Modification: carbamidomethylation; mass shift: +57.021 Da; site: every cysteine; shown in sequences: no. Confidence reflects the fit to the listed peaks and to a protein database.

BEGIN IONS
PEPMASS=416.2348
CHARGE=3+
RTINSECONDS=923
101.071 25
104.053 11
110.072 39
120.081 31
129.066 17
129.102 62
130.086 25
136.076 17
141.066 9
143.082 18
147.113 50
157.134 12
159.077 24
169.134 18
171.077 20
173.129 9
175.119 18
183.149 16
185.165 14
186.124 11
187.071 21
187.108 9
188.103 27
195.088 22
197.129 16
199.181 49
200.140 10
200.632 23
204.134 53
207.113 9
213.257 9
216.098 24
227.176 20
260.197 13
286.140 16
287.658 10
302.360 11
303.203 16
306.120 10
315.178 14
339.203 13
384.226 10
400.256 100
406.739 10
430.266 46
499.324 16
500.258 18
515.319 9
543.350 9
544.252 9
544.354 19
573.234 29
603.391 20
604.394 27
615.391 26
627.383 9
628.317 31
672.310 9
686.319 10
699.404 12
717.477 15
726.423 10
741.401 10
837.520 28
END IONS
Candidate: NTGHPIQVPVGK - 0.99
Mods: none; Mass error: -0.3 ppm; Matched intensity: 40%; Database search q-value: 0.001; Species: Legionella pneumophila; Observed mass: 1245.683 Da; Peptide ends: one end was not made by the enzyme; Residues whose order the peaks leave open: N1-T2, G3-H4, P5-I6
Explained peaks: 147.113 y1, 204.134 y2, 303.203 y3, 400.256 y4, 200.632 y4++, 499.324 y5, 627.383 y6, 837.520 y8, 216.098 b2, 129.102 y1-H2O, 130.086 y1-NH3, 186.124 y2-H2O, 187.108 y2-NH3, 188.103 a2, 339.203 int(PIQ), 101.071 immonium Q, 110.072 immonium H

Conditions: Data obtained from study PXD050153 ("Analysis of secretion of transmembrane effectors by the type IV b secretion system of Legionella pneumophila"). Biological source: Legionella pneumophila. The peptides come from proteins digested with trypsin. These are HCD spectra acquired on Q Exactive.